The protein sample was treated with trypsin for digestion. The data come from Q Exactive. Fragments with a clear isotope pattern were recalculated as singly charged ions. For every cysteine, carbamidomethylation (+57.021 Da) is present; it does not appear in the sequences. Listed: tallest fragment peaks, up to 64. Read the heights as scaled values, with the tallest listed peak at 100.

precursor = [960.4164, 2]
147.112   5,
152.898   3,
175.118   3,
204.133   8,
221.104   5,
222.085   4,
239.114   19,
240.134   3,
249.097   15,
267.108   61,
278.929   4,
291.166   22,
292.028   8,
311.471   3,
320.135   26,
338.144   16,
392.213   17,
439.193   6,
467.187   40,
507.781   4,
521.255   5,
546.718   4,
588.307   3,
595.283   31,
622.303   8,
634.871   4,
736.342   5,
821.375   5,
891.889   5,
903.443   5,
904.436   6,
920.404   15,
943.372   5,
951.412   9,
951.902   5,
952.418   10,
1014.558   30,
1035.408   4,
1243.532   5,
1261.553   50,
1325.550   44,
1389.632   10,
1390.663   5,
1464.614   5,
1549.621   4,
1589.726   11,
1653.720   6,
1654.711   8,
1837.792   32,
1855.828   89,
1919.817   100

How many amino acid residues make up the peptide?
Peptide length = 17 residues.

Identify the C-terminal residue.
It is lysine (K).

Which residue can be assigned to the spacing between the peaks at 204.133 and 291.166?
A residue mass of 87.032, that of serine (S), matches the observed gap of 87.033.

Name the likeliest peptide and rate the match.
{"HEAEKPEM(ox)SENTETSGK": "99%"}

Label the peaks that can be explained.
y1	147.112
y2	204.133
y3	291.166
y4	392.213
y5	521.255
y6	622.303
y7	736.342
y9	952.418
y12	1325.550
y15	1653.720
y16^2	891.889
b2	267.108
b3	338.144
b4	467.187
b5	595.283
b7	821.375
y12-CH4SO	1261.553
y15-CH4SO	1589.726
b2-H2O	249.097
b3-H2O	320.135
b13-CH4SO	1464.614
a2	239.114
a4	439.193
parent-H2O^2	951.412
parent-NH3^2	951.902
parent	1919.817
y15 iso1	1654.711

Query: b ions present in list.
b2, b3, b4, b5 and b7.

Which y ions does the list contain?
y1, y2, y3, y4, y5, y6, y7, y9, y12, y15 and y16.

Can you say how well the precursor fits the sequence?
The m/z should be 960.4180 in theory, so the error is -1.7 ppm.

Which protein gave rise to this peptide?
LIM domain and actin-binding protein 1 (Lima1, F1LR10), residues 170 to 186.